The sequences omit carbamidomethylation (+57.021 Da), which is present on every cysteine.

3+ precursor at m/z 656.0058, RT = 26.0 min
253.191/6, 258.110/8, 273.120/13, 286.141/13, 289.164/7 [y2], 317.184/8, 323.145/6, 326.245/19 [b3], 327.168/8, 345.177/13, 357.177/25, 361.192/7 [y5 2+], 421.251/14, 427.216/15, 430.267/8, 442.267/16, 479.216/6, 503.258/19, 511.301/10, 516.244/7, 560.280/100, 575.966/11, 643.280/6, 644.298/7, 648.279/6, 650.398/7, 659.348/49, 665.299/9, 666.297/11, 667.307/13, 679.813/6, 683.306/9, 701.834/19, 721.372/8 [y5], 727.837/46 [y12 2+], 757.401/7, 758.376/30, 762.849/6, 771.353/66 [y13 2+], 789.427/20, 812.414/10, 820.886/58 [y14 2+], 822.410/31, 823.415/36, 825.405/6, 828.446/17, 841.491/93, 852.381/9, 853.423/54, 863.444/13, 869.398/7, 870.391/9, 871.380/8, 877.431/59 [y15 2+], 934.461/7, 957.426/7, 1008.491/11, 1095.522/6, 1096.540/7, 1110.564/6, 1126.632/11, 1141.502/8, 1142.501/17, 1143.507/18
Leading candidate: VLLVSPGFTESDFRENR - 0.90
Chemical formula: C87H136N24O28; Precursor mass error: -0.0 ppm; Explained intensity: 23%; Bonds covered: 6 of 16; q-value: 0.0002
Likely interfering peptide: NAHSATTWSGQYVGGAEAR (3+, m/z 654.97): b3 323.145, y5 503.258, y6 560.280, y7 659.348, y8 822.410, b8 869.398, b11 1141.502

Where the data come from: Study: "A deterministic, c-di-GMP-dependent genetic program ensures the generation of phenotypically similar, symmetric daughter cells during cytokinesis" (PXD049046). The specimen is from Myxococcus xanthus. Sample details: material: cells; treatment: biotin 100 µM and cephalexin 35 µg/ml; time: 4 h; medium: 1% CTT liquid medium; extract: streptavidin enrichment of biotinylated proteins, on-bead tryptic digest. The peptides result from digestion with trypsin. Note that the data were acquired on Orbitrap Exploris 480 with HCD fragmentation.